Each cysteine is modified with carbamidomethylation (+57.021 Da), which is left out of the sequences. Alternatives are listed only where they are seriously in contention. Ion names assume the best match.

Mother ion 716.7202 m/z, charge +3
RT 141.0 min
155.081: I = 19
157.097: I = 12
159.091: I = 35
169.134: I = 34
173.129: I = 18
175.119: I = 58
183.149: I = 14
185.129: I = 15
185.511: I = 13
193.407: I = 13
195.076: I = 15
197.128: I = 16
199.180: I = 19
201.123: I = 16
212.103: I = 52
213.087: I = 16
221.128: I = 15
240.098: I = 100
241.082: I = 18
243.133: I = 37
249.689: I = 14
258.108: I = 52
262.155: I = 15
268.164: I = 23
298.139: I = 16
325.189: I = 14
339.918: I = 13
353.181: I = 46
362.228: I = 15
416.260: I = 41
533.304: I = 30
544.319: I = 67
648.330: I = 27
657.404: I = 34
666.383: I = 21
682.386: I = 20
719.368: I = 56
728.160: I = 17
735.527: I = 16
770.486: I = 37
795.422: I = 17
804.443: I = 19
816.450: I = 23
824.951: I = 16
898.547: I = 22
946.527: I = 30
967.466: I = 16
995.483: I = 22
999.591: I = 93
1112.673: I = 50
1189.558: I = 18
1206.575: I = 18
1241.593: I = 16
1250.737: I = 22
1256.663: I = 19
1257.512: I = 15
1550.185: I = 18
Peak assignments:
- y1, 175.119
- y4, 416.260
- y5, 544.319
- y6, 657.404
- y7, 770.486
- y8, 898.547
- y9, 999.591
- y10, 1112.673
- y12(2+), 682.386
- y15(2+), 824.951
- b2, 258.108
- y15-NH3(2+), 816.450
- b2-H2O, 240.098
- b2-NH3, 241.082
- b3-H2O, 353.181
- internal-AL, 185.129
- internal-LE, 243.133
Leading candidate: EQLEGEVNHLTQLLQGALR [99%]
Mods: none | Calculated monoisotopic mass: 2147.1335 Da | Error: +2.5 ppm | Explained intensity: 47% | Precursor neutral mass: 2147.139 Da | Residues the ladder does not order: E1-Q2, L3-E4, G5-V7, N8-H9, G16-L18

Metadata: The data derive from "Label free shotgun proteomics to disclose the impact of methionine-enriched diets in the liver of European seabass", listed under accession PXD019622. The sample under study is from Dicentrarchus labrax. Recorded for this sample: material: liver; time: 85 days of feeding. Proteins were subjected to digestion with trypsin. Instrument for these spectra: Q Exactive.